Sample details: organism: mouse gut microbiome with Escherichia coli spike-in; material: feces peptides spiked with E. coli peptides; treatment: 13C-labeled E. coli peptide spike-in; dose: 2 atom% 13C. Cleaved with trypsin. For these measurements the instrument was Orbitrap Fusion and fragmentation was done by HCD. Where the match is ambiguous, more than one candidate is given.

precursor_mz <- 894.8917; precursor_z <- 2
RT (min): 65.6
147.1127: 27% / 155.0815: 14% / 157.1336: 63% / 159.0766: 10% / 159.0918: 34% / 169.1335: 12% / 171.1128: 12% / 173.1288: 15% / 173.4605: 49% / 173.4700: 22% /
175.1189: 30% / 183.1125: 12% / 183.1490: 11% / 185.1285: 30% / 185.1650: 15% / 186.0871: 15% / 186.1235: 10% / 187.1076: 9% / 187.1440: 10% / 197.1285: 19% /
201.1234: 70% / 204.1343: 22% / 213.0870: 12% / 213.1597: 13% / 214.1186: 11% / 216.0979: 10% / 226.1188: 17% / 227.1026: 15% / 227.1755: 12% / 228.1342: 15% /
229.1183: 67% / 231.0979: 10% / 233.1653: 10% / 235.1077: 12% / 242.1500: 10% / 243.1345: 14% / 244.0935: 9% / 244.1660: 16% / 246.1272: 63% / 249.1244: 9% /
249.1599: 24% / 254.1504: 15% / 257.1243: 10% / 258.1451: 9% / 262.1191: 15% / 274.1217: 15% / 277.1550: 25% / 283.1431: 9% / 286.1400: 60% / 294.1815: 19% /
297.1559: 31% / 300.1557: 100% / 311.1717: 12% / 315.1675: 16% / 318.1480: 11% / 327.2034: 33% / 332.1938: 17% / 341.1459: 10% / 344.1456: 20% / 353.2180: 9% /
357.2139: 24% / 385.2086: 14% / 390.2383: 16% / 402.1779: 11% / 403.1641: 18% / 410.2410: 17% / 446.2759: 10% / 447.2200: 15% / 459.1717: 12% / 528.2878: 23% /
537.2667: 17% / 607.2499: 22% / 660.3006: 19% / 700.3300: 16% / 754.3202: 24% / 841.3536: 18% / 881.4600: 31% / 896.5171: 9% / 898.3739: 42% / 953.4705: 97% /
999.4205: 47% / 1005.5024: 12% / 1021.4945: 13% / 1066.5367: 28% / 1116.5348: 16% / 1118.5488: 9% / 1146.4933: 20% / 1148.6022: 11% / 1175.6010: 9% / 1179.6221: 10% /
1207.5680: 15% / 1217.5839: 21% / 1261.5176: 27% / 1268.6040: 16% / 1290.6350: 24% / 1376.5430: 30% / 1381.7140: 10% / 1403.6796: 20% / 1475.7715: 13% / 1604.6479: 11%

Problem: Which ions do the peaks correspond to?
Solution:
147.1127 y1
204.1343 y2
332.1938 y3
447.2200 y4
607.2499 y5
754.3202 y6
841.3536 y7
898.3739 y8
999.4205 y9
1146.4933 y10
1261.5176 y11
1376.5430 y12
1604.6479 y14
185.1285 b2
300.1557 b3
186.1235 y2-H2O
187.1076 y2-NH3
315.1675 y3-NH3
157.1336 a2
344.1456 int. DLD
459.1717 int. DLDD

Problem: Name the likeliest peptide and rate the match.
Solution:
1. AIDLDDFTGSFC[Carbamidomethyl]DQGK - almost certain, 99%

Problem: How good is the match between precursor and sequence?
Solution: +0.9 ppm, based on a calculated m/z of 894.8909.

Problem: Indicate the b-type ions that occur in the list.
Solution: b2 and b3.

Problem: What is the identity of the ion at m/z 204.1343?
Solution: Assignment for m/z 204.1343: y2, i.e. the last 2 residues (GK), charge 1+.

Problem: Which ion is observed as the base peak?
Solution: m/z 300.1557 is labelled b3, which refers to the first 3 residues (AID), charge 1+.